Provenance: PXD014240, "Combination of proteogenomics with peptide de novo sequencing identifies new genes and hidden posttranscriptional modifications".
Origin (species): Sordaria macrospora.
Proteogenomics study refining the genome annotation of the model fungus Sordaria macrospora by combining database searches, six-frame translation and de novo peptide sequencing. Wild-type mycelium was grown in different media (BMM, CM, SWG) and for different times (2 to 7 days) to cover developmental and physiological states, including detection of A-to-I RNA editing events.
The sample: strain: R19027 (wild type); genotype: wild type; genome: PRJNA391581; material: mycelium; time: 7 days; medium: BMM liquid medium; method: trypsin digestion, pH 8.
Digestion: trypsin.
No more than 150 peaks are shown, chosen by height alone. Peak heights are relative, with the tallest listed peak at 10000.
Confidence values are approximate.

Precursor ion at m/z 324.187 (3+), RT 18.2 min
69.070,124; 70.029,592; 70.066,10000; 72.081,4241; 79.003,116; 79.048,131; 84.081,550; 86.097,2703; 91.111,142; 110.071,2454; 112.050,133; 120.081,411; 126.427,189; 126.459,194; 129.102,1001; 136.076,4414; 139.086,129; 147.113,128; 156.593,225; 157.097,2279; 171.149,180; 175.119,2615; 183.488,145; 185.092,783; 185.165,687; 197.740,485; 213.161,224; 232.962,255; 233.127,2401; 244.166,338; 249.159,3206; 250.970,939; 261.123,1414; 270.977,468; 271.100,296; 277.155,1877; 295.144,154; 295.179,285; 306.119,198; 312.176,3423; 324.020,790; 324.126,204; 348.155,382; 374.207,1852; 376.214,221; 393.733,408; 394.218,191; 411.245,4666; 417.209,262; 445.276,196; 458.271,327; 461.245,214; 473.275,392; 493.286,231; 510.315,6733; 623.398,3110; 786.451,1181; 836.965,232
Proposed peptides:
1. SPYLVVHR - confident, 99%
Mods: none
Molecular formula: C45H71N13O11
Monoisotopic mass: 969.5396 Da
Matched intensity: 84%
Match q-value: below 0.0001
Precursor neutral mass: 969.539 Da
Residues whose order the peaks leave open: S1-P2
Annotation: {"70.066": "immonium P", "510.315": "y4", "411.245": "y3", "136.076": "immonium Y", "72.081": "immonium V", "312.176": "y2", "249.159": "internal YL-CO", "623.398": "y5", "86.097": "immonium L/I", "175.119": "y1", "110.071": "immonium H", "233.127": "internal PY-CO", "157.097": "a2", "277.155": "internal YL", "374.207": "internal PYL", "261.123": "internal PY", "185.092": "b2", "185.165": "internal LV-CO", "393.733": "y6++", "473.275": "internal PYLV", "348.155": "b3", "493.286": "y4-NH3", "156.593": "y2++", "213.161": "internal LV", "394.218": "y3-NH3"}